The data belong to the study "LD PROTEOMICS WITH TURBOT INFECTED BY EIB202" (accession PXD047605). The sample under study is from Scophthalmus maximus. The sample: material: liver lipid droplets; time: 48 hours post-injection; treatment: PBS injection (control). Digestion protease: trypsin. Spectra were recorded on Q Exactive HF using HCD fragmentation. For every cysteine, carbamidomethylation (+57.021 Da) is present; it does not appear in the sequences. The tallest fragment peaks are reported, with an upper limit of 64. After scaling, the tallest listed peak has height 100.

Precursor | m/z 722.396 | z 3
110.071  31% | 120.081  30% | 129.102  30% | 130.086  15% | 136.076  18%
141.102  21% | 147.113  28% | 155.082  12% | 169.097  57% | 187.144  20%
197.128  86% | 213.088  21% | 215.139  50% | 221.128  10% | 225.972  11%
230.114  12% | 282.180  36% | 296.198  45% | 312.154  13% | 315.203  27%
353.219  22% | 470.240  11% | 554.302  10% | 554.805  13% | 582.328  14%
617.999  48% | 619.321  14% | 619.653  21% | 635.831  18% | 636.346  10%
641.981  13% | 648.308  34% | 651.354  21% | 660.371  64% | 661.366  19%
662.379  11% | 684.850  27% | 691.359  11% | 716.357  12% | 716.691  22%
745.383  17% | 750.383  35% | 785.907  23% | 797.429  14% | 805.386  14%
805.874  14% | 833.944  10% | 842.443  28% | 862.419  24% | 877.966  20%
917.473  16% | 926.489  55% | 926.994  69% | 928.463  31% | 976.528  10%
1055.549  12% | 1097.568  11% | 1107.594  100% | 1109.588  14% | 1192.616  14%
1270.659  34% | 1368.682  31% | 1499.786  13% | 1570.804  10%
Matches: {"ITVPALATQYPNVHPFTPAK": "secure, 99%"}
Calculated mass: 2164.1681 Da; Order not shown by the fragments: I1-T2, T8-Q9, P11-V13, P15-T17, P18-A19
Fragment annotation:
110.071: imm(H)
120.081: imm(F)
129.102: y1-18
130.086: y1-17
136.076: imm(Y)
141.102: internal PA-28
147.113: y1
169.097: internal PA
187.144: a2
197.128: b2-18
215.139: b2
230.114: internal TQ
282.180: internal PAL
296.198: b3-18
315.203: y3
353.219: internal PALA
554.302: y10(2+)
554.805: y10(2+) isotope
582.328: internal PALATQ
617.999: y17(3+)
635.831: y11(2+)
660.371: y6
750.383: y13(2+)
785.907: y14(2+)
797.429: y7
842.443: y15(2+)
877.966: y16(2+)
917.473: b17-17(2+)
926.489: y17(2+)
926.994: y17(2+) isotope
1107.594: y10
1270.659: y11
1570.804: y14